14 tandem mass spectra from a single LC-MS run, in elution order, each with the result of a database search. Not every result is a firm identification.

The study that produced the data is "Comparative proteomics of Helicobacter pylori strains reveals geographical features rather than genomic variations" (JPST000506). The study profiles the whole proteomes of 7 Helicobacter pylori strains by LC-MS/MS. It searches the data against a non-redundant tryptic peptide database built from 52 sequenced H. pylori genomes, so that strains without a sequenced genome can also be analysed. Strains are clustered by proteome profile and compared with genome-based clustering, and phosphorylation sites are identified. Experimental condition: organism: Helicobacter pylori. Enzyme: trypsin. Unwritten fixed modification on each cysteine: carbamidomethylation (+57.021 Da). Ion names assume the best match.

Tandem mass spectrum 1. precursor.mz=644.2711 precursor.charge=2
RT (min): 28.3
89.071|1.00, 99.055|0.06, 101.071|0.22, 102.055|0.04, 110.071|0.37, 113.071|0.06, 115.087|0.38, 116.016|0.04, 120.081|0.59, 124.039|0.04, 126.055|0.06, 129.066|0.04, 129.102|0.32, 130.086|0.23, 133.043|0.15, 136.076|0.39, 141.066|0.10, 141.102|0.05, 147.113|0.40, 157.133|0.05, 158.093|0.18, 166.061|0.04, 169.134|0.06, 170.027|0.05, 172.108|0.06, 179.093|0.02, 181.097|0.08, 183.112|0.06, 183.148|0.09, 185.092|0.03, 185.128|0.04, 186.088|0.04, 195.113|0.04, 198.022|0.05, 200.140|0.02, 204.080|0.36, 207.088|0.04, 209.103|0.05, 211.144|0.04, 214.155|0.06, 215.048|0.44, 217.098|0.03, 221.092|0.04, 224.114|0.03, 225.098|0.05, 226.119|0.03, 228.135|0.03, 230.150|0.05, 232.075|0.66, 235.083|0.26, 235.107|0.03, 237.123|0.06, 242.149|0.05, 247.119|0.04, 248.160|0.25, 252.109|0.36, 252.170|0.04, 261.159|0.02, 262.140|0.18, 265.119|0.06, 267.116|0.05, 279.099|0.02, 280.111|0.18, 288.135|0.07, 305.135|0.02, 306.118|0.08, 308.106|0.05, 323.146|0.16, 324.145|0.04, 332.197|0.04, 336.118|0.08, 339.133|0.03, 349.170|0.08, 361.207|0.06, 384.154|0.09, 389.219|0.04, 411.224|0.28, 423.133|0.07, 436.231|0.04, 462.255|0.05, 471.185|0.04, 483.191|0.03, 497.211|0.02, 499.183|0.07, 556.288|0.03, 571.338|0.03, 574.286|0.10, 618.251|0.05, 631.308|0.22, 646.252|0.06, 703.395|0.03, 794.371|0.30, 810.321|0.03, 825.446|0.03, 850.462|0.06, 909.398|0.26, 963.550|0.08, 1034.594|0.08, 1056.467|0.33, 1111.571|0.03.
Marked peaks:
* 120.08 = Imm-F
* 129.10 = y1-H2O
* 130.09 = y1-NH3
* 133.04 = Imm-C(cam)
* 136.08 = Imm-Y
* 147.11 = y1
* 204.08 = a2
* 230.15 = y2-H2O
* 232.08 = b2
* 248.16 = y2
* 336.12 = int DYG
* 384.15 = int YGY
* 411.22 = y3
* 423.13 = int CFD
* 483.19 = int FDYG
* 499.18 = int DYGY
* 574.29 = y4
* 631.31 = y5
* 794.37 = y6
* 909.40 = y7
* 1056.47 = y8
Peptide: ACFDYGYYTK (0.99)
Looks chimeric with: NHAIFLQLSDK/2 at m/z 643.35, with b2 252.11, y2 262.14, b3 323.15, y3 349.17, b4 436.23, y4 462.26, y6 703.40, y7 850.46, y8 963.55, y9 1034.59

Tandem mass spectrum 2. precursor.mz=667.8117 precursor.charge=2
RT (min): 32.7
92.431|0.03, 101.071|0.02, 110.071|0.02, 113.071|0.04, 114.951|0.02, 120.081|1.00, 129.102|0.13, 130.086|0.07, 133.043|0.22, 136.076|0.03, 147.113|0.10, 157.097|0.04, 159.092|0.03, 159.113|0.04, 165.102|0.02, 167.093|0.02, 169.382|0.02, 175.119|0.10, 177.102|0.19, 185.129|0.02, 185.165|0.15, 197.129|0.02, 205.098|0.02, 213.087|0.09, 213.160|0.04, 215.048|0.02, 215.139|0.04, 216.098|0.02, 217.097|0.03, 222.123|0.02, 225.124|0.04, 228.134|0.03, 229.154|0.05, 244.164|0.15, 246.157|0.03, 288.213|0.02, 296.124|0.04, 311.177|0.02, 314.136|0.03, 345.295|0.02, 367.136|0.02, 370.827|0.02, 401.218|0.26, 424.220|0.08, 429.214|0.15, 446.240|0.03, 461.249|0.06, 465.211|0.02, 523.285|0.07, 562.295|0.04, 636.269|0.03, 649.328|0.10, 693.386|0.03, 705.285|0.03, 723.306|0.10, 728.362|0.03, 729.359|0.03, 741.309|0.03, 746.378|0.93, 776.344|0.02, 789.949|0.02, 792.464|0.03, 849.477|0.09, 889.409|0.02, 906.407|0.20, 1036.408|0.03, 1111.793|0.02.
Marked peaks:
* 101.07 = Imm-Q
* 120.08 = Imm-F
* 133.04 = Imm-C(cam)
* 175.12 = y1
* 177.10 = int GF-CO
* 197.13 = a2
* 205.10 = int GF
* 216.10 = int SQ
* 225.12 = b2
* 246.16 = y2
* 401.22 = a4
* 429.21 = b4
* 461.25 = y4
* 562.30 = y5
* 649.33 = y6
* 728.36 = y7-H2O
* 729.36 = y7-NH3
* 746.38 = y7
* 906.41 = y8
Peptide: [-17.0265]-QIGFCPSTSQAR (0.99)
Protein: Tyrosine--tRNA ligase (tyrS, P56417)

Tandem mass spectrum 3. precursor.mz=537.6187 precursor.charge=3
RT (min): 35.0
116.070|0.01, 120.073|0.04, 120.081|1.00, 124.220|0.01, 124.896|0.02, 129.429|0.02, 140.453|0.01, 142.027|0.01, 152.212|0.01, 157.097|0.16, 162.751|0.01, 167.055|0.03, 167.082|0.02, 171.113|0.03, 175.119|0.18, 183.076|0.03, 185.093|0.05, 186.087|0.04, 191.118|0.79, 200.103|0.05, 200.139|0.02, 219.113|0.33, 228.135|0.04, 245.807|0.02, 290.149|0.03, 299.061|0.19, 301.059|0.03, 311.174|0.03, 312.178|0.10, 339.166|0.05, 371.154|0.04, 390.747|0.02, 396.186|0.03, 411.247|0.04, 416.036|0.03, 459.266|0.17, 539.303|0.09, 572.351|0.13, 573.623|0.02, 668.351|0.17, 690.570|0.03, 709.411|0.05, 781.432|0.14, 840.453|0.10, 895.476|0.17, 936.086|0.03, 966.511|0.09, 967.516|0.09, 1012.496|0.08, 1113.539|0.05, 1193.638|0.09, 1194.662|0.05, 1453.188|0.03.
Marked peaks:
* 120.08 = Imm-F
* 171.11 = int GL
* 175.12 = y1
* 186.09 = int QG
* 191.12 = a2
* 200.10 = int AQ
* 200.14 = int NL-CO
* 219.11 = b2
* 228.14 = int NL
* 290.15 = b3
* 312.18 = y2
* 411.25 = y3
* 539.30 = y4
* 668.35 = y5
* 781.43 = y6
* 895.48 = y7
* 966.51 = y8
* 967.52 = y8 isotope
* 1193.64 = y11
Peptide: AFAQGGLANLEQVHR (0.99)
Looks chimeric with: FAPSPTGDMHIGNLR/3 at m/z 538.27, with y4 459.27, y5 572.35, y6 709.41, y7 840.45, y9 1012.50

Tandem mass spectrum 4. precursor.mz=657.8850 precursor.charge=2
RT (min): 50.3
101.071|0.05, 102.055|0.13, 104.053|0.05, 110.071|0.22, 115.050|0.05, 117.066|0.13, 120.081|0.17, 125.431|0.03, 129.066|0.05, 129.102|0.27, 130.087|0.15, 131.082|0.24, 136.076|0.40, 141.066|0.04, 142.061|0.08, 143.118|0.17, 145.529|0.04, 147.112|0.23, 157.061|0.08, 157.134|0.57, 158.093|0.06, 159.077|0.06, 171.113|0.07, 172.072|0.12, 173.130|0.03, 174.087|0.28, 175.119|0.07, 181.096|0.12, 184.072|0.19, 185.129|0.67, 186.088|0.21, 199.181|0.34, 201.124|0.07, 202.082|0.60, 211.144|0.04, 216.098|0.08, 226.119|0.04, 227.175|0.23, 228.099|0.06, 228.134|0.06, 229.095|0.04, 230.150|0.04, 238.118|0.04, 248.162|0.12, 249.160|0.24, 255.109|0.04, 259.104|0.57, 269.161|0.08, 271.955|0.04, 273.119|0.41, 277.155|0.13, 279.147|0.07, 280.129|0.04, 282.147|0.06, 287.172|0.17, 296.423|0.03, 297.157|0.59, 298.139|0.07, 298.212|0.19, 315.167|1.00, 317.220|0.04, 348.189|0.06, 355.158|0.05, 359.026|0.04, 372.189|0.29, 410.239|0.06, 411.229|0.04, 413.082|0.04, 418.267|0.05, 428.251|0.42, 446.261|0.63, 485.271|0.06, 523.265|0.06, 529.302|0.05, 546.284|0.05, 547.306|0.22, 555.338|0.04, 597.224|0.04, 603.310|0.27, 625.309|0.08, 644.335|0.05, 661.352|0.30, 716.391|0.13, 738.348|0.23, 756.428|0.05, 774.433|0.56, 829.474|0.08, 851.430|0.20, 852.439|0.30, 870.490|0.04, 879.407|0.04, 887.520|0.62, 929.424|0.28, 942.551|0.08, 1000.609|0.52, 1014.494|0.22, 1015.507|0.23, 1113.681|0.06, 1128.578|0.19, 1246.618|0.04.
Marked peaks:
* 129.10 = y1-H2O
* 130.09 = y1-NH3
* 147.11 = y1
* 173.13 = int SI-CO
* 174.09 = a2
* 184.07 = b2-H2O
* 199.18 = int IL-CO
* 201.12 = int SI
* 202.08 = b2
* 216.10 = int NT
* 227.18 = int IL
* 228.13 = int LN
* 230.15 = y2-H2O
* 248.16 = y2
* 287.17 = a3
* 297.16 = b3-H2O
* 298.14 = b3-NH3
* 315.17 = b3
* 410.24 = b4-H2O
* 411.23 = b4-NH3
* 428.25 = b4
* 446.26 = y4
* 529.30 = y5-H2O
* 547.31 = y5
* 661.35 = y6
* 756.43 = y7-H2O
* 774.43 = y7
* 870.49 = y8-NH3
* 887.52 = y8
* 1000.61 = y9
* 1113.68 = y10
Peptide: NSILILNTPTTK (0.99)

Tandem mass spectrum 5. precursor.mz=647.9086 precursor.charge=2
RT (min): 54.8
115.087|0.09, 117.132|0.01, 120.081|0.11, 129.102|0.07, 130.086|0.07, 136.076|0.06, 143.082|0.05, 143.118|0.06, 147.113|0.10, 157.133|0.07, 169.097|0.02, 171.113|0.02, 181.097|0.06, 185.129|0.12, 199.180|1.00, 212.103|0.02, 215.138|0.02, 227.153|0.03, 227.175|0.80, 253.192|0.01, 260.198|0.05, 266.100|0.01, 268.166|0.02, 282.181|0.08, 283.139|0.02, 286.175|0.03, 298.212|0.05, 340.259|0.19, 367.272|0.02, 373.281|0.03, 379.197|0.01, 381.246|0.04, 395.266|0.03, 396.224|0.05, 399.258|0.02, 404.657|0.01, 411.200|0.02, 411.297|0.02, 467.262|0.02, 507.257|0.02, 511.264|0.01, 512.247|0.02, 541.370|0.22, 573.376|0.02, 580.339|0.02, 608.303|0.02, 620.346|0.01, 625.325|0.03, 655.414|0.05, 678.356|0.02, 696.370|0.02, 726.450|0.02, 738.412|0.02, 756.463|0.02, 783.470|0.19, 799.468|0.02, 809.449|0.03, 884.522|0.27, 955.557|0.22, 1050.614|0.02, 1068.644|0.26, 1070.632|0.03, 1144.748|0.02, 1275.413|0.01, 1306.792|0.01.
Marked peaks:
* 129.10 = y1-H2O
* 130.09 = y1-NH3
* 147.11 = y1
* 157.13 = int LA-CO
* 169.10 = int PA
* 185.13 = int LA
* 199.18 = a2
* 212.10 = int NP
* 227.18 = b2
* 260.20 = y2
* 268.17 = int LAT-H2O
* 282.18 = int PAL
* 283.14 = int ANP
* 286.18 = int LAT
* 298.21 = int ILA
* 340.26 = b3
* 373.28 = y3
* 395.27 = int PALI
* 396.22 = int NPAL
* 399.26 = int ILAT
* 411.30 = b4
* 541.37 = y5
* 655.41 = y6
* 726.45 = y7
* 783.47 = y8
* 884.52 = y9
* 955.56 = y10
* 1068.64 = y11
Peptide: IILATGANPALIK (0.99)

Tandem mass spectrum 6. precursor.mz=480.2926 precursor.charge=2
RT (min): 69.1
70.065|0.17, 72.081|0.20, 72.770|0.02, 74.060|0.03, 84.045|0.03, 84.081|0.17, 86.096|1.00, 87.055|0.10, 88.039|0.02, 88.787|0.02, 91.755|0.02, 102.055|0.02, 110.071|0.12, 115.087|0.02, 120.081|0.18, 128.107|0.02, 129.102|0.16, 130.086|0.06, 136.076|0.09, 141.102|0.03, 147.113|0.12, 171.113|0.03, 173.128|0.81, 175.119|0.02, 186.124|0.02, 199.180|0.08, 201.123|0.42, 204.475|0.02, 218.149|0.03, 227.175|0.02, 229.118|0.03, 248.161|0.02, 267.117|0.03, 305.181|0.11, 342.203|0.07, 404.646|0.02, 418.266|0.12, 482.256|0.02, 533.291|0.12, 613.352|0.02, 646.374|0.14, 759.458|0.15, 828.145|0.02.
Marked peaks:
* 74.06 = Imm-T
* 84.08 = Imm-K-NH3
* 86.10 = Imm-L/I
* 88.04 = Imm-D
* 129.10 = y1-H2O
* 130.09 = y1-NH3
* 147.11 = y1
* 171.11 = int IG
* 173.13 = a2
* 199.18 = int LL-CO
* 201.12 = b2
* 227.18 = int LL
* 229.12 = int ID
* 248.16 = y2
* 305.18 = y3
* 342.20 = int LID
* 418.27 = y4
* 533.29 = y5
* 646.37 = y6
* 759.46 = y7
Peptide: SLLIDIGTK (0.99)

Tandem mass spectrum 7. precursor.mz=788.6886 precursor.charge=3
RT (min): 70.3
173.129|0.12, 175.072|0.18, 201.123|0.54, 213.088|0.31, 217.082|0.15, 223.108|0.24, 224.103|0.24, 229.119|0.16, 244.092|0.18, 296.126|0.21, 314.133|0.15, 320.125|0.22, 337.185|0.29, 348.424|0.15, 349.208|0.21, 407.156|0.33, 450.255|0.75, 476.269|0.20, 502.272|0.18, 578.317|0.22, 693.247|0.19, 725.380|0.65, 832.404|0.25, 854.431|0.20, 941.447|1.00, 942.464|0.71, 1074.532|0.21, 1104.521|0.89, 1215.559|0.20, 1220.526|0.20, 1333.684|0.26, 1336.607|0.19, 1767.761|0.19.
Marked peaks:
* 173.13 = int SL-CO
* 175.07 = b2
* 201.12 = int SL
* 217.08 = int SE
* 244.09 = int NE
* 320.13 = b3-H2O
* 349.21 = y3
* 407.16 = b4-H2O
* 450.26 = y4
* 578.32 = y5
* 725.38 = y6
* 854.43 = y7
* 941.45 = y8
* 1104.52 = y9
* 1215.56 = y10-NH3
Peptide: SSYSYSLNETQYSEFQTTTK (0.60); SSYSYSINETQYSEFQTTTK (0.25)
The sequence fits with Ile and with Leu.

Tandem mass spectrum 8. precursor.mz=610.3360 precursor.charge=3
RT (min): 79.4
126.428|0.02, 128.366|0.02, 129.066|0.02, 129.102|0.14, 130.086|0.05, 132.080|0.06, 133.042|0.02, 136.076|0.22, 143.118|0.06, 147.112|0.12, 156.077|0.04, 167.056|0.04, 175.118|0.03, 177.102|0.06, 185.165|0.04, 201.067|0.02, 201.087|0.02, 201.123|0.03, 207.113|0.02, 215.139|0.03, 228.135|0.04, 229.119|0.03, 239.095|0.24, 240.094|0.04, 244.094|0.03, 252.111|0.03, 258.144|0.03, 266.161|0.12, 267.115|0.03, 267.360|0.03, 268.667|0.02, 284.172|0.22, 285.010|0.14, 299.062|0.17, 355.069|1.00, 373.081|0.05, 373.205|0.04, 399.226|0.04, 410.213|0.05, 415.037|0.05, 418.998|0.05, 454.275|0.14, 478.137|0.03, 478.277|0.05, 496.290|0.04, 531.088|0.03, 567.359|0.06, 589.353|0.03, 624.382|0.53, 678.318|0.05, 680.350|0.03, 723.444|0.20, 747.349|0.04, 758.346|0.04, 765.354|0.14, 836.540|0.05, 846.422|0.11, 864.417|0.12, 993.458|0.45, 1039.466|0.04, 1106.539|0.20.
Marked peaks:
* 129.10 = y1-H2O
* 130.09 = y1-NH3
* 147.11 = y1
* 201.12 = int VE-CO
* 215.14 = int TI
* 228.14 = int IN
* 229.12 = int VE
* 266.16 = y2-H2O
* 284.17 = y2
* 399.23 = int ELVG
* 454.28 = y4
* 567.36 = y5
* 624.38 = y6
* 678.32 = b6
* 723.44 = y7
* 747.35 = b7-H2O
* 765.35 = b7
* 836.54 = y8
* 846.42 = b8-H2O
* 864.42 = b8
* 993.46 = b9
* 1106.54 = b10
Peptide: [-17.0265]-QTTINHSVELVGIGLHK (0.99)
Protein: UDP-3-O-acyl-N-acetylglucosamine deacetylase (lpxC, O25692)

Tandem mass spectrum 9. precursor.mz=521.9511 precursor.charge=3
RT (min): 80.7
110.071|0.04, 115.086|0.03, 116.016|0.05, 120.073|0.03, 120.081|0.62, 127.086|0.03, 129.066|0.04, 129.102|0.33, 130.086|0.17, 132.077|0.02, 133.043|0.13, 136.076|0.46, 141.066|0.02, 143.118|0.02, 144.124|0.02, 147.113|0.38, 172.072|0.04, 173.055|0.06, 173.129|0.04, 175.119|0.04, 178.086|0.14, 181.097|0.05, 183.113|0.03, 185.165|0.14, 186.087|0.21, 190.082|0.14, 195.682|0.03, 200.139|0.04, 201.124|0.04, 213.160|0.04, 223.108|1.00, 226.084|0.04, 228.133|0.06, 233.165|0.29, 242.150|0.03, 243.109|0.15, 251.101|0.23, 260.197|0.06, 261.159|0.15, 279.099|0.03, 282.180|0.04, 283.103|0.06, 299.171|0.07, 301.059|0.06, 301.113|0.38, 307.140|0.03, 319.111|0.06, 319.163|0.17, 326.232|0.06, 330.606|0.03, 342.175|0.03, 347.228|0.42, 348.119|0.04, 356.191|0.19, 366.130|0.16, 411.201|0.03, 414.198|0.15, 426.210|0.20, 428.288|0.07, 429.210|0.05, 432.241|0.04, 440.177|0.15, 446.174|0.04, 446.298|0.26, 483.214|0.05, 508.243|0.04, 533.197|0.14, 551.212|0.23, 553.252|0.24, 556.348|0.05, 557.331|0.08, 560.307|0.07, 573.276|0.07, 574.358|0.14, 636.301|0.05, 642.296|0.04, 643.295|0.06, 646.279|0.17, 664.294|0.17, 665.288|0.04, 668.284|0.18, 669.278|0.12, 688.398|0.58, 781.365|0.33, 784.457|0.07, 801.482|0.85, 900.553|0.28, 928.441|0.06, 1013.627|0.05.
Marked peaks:
* 129.10 = y1-H2O
* 130.09 = y1-NH3
* 136.08 = Imm-Y
* 147.11 = y1
* 173.06 = int DG
* 173.13 = int SL-CO
* 183.11 = int SL-H2O
* 185.17 = int IV-CO
* 186.09 = int GQ
* 200.14 = int LN-CO
* 201.12 = int SL
* 213.16 = int IV
* 223.11 = a2
* 228.13 = int LN
* 242.15 = int QI
* 243.11 = int NQ
* 251.10 = b2
* 260.20 = y2
* 279.10 = int YD
* 299.17 = int GQI
* 301.11 = int DGQ
* 342.18 = int NQV
* 347.23 = y3
* 348.12 = b3-H2O
* 356.19 = int LNQ
* 366.13 = b3
* 414.20 = int DGQI
* 428.29 = y4-H2O
* 429.21 = int NQVS
* 446.30 = y4
* 533.20 = b5-H2O
* 551.21 = b5
* 556.35 = y5-H2O
* 557.33 = y5-NH3
* 574.36 = y5
* 636.30 = a6
* 646.28 = b6-H2O
* 664.29 = b6
* 688.40 = y6
* 784.46 = y7-NH3
* 801.48 = y7
* 900.55 = y8
* 1013.63 = y9
Peptide: SYDGQIVLNQVSLK (0.99)
Looks chimeric with: IFIDACFR/2 at m/z 521.26, with y1 175.12, b2 261.16, y4 553.25, b5 560.31, y5 668.28, y6 781.37

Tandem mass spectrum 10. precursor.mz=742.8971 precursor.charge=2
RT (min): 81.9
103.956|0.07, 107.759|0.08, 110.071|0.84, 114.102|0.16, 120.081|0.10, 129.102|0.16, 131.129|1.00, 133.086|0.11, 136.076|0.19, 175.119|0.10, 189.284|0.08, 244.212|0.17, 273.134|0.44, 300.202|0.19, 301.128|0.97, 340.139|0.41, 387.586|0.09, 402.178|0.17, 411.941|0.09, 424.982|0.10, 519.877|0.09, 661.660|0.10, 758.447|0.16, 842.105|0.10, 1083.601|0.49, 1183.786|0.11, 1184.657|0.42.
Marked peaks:
* 110.07 = Imm-H
* 136.08 = Imm-Y
* 175.12 = y1
* 273.13 = a2
* 301.13 = b2
* 402.18 = b3
* 758.45 = y7
* 1083.60 = y10
* 1184.66 = y11
Peptide: HYTPLDIASQAIR (0.90)
Protein: Flavin-dependent thymidylate synthase (thyX, O26061)

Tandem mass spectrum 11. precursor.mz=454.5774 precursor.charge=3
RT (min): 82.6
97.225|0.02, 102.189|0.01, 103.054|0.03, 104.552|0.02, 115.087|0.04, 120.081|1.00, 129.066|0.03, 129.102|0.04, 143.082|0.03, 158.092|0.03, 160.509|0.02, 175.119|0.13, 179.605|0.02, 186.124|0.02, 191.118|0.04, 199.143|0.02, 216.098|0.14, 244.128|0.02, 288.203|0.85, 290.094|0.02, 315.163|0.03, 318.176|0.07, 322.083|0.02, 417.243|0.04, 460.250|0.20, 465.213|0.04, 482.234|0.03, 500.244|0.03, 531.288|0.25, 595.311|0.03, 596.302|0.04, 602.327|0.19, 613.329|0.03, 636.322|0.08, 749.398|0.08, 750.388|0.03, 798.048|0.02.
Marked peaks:
* 115.09 = int AA-CO
* 120.08 = Imm-F
* 129.07 = int AG
* 143.08 = int AA
* 158.09 = y1-NH3
* 175.12 = y1
* 216.10 = b2
* 288.20 = y2
* 315.16 = b3
* 460.25 = y4
* 482.23 = b5-H2O
* 500.24 = b5
* 531.29 = y5
* 596.30 = b6-NH3
* 602.33 = y6
* 613.33 = b6
* 749.40 = y7
Peptide: TNVQGLFAAGDIR (0.99)
Protein: Thioredoxin reductase (trxB, P56431)

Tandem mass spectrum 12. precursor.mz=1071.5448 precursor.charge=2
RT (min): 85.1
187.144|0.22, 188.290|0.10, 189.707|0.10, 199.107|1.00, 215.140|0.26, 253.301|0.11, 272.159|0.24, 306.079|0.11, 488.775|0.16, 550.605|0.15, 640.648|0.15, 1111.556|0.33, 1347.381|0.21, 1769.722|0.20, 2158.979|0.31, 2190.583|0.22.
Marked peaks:
* 187.14 = a2
* 215.14 = b2
* 272.16 = b3
* 1111.56 = y9
Peptide: TIGISSSVANTPYYSVHAFK (0.60)

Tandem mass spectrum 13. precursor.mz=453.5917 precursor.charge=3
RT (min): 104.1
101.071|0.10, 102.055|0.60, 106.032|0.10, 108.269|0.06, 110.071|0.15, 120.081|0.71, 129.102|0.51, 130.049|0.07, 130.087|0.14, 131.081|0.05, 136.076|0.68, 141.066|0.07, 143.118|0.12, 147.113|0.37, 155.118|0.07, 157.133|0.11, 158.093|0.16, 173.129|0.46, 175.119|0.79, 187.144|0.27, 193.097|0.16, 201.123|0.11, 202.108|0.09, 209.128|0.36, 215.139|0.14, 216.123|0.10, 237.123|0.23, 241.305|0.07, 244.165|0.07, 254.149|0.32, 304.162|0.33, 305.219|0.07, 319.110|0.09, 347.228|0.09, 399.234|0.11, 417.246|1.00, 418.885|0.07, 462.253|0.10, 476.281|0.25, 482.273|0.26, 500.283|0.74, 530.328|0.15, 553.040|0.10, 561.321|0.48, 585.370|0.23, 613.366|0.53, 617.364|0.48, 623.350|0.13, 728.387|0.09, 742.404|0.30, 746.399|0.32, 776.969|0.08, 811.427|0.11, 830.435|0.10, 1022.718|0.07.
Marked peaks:
* 102.06 = Imm-E
* 158.09 = y1-NH3
* 173.13 = int SI-CO
* 175.12 = y1
* 187.14 = int TL-CO
* 201.12 = int SI
* 209.13 = y3++
* 215.14 = int TL
* 304.16 = y2
* 399.23 = b3
* 417.25 = y3
* 482.27 = b4-H2O
* 500.28 = b4
* 530.33 = y4
* 585.37 = a5
* 613.37 = b5
* 617.36 = y5
* 728.39 = y6-H2O
* 742.40 = b6
* 746.40 = y6
* 811.43 = b7-H2O
Peptide: RLETLESILER (0.99)
Protein: Ferric uptake regulation protein (fur, O25671)

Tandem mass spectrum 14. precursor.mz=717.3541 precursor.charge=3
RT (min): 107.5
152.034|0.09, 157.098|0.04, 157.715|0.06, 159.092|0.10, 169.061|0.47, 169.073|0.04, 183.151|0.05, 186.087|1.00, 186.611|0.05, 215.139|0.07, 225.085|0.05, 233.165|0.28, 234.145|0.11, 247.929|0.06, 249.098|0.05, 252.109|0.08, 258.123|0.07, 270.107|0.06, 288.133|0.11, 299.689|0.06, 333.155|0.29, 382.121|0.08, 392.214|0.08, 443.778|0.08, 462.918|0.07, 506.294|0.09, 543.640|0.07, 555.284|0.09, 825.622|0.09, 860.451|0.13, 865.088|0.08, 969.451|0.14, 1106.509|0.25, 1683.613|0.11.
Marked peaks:
* 159.09 = y3-H2O++
* 169.06 = b2-NH3
* 186.09 = b2
* 234.15 = y2
* 252.11 = int HN
* 258.12 = int WA
* 333.16 = b3
* 392.21 = y4
* 555.28 = y5
* 969.45 = y8
* 1106.51 = y9
Peptide: GQFLEWAIVHNHYYGTSK (0.90)
Protein: Guanylate kinase (gmk, P56103)